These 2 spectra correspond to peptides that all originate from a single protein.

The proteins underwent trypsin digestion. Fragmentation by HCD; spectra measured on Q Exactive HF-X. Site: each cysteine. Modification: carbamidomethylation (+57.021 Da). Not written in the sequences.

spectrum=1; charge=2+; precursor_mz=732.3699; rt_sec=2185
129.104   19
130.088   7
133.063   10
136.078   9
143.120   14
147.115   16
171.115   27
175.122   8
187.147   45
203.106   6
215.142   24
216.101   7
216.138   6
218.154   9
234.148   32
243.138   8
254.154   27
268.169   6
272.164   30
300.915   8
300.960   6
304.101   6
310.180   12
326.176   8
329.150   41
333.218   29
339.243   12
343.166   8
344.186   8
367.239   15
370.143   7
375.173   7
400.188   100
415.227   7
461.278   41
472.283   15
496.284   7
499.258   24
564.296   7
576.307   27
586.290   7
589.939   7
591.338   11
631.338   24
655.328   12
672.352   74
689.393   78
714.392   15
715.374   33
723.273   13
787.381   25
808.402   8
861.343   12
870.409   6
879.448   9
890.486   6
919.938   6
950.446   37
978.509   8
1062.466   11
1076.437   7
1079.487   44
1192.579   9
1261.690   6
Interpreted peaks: y1 +N at 133.06, y6 at 672.35, y7 +D at 787.38, y8 +Y at 950.45, y9 +E at 1079.49, y10 +I at 1192.58, b2 +VA at 171.12, b3 +T at 272.16, y6-NH3 at 655.33, y9-NH3 at 1062.47, b3-H2O at 254.15, b4-H2O at 367.24, b5-H2O at 496.28, a2 at 143.12, internal-TIE-H2O at 326.18, internal-TIE at 344.19, internal-ATIE at 415.23, immonium Y at 136.08
Match: VATIEYDPNRTAN
Assignment confidence: 99%

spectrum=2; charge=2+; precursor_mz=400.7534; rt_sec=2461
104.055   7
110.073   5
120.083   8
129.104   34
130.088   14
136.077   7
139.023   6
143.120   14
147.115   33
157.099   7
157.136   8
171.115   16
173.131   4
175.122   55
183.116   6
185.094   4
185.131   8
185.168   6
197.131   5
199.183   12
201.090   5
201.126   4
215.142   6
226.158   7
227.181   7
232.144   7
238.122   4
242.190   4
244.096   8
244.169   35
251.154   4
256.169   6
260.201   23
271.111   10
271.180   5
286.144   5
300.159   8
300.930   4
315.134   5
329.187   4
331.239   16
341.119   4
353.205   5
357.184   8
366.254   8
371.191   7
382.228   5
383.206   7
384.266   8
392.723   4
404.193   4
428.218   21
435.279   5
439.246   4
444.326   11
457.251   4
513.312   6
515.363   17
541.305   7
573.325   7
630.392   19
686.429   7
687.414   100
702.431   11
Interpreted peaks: y1 +K at 147.12, y2 +L at 260.20, y3 +A at 331.24, y4 +L at 444.33, y5 +A at 515.36, y6 +N(+0.98) at 630.39, y7 +G at 687.41, b2 +IG at 171.12, b3 +N(+0.98) at 286.14, b4 +A at 357.18, b6 +LA at 541.31, y1-H2O at 129.10, y1-NH3 at 130.09, y2-H2O at 242.19, a2 at 143.12, a4 at 329.19, a6 at 513.31, internal-GN(+0.98)A at 244.10, internal-ALA at 256.17, internal-N(+0.98)AL at 300.16
Match: IGN(+0.98)ALALK
Assignment confidence: 95%

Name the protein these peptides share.
Large ribosomal subunit protein uL2 (rplB, A0A1D2JV97, Brochothrix thermosphacta).

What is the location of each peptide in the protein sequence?
VATIEYDPNRTAN (78-90), IGNALALK (126-133).

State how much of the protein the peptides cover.
Sequence coverage: 21/277 residues, 8%.